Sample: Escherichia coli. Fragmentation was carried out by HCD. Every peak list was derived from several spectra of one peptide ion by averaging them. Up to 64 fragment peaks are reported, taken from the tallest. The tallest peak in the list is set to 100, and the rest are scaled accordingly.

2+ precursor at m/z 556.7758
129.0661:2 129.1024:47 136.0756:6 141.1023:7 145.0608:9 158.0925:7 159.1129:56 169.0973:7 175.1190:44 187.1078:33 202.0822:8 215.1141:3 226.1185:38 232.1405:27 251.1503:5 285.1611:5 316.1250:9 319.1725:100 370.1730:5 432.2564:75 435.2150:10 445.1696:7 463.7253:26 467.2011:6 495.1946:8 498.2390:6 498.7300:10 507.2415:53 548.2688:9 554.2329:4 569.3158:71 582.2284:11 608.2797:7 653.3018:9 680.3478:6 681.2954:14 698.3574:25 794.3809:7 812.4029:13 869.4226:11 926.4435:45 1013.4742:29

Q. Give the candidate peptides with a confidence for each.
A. VSGGNEHISGR
Estimated confidence: confident
Competing matches: none

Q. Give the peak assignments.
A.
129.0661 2 unassigned
129.1024 47 unassigned
136.0756 6 unassigned
141.1023 7 unassigned
145.0608 9 SG internal
158.0925 7 y1-NH3
159.1129 56 a2
169.0973 7 b2-H2O
175.1190 44 y1
187.1078 33 b2
202.0822 8 SGG internal
215.1141 3 y2-NH3
226.1185 38 b3-H2O
232.1405 27 y2
251.1503 5 HI internal
285.1611 5 y5^2
316.1250 9 SGGN internal
319.1725 100 y3
370.1730 5 unassigned
432.2564 75 y4
435.2150 10 y8^2
445.1696 7 unassigned
463.7253 26 y9^2
467.2011 6 unassigned
495.1946 8 unassigned
498.2390 6 y10-H2O^2
498.7300 10 y10-NH3^2
507.2415 53 y10^2
548.2688 9 unassigned
554.2329 4 unassigned
569.3158 71 y5
582.2284 11 unassigned
608.2797 7 unassigned
653.3018 9 a7
680.3478 6 y6-H2O
681.2954 14 b7
698.3574 25 y6
794.3809 7 b8
812.4029 13 y7
869.4226 11 y8
926.4435 45 y9
1013.4742 29 y10